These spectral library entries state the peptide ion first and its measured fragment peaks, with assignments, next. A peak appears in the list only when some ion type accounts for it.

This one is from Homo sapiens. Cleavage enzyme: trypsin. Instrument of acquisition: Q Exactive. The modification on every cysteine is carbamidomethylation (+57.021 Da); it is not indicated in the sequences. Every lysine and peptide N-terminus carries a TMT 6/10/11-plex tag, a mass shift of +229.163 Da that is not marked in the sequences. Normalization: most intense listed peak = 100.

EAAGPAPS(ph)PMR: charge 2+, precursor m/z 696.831
<pre>
647.8401 <100%> precursor-H3PO4(2+)
726.3957 <54%> b6
558.3066 <47%> b4
230.1695 <45%> cleaved tag
359.2115 <39%> b1
175.1184 <37%> y1
403.2108 <34%> y3
501.2855 <29%> b3
936.4662 <26%> y10-H3PO4
430.2488 <25%> b2
331.2165 <22%> a1
569.2844 <21%> y5-H3PO4
794.3909 <13%> y8-H3PO4
655.3579 <12%> b5
892.4706 <11%> b8-H3PO4
158.0920 <11%> y1-NH3
386.1850 <10%> y3-NH3
865.4315 <9%> y9-H3PO4
402.2523 <9%> a2
112.0863 <9%> imm. R-NH3
737.3755 <8%> y7-H3PO4
473.2906 <8%> a3
226.1180 <6%> AGP internal
155.0809 <4%> GP internal
229.0998 <4%> PM internal
201.1047 <4%> PM-CO internal
157.1078 <4%> y1-H2O
297.1536 <3%> AAGP internal
472.2328 <3%> y4-H3PO4
385.1988 <2%> y3-H2O
</pre>
How sure: 99%

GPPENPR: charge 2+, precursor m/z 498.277
<pre>
175.1188 <100%> y1
230.1700 <74%> cleaved tag
287.1911 <44%> b1
255.1447 <36%> y2-NH3
724.3816 <32%> b5
610.3395 <31%> b4
272.1714 <30%> y2
158.0921 <30%> y1-NH3
112.0868 <22%> imm. R-NH3
386.2145 <21%> y3
582.3444 <20%> a4
709.3627 <19%> y6
384.2436 <19%> b2
369.1886 <17%> y3-NH3
438.1983 <16%> PPEN internal
324.1551 <13%> PPE internal
259.1971 <13%> a1
696.3879 <12%> a5
692.3368 <10%> y6-NH3
612.3117 <8%> y5
341.1462 <6%> PEN internal
157.1080 <6%> y1-H2O
595.2819 <4%> y5-NH3
</pre>
How sure: 98%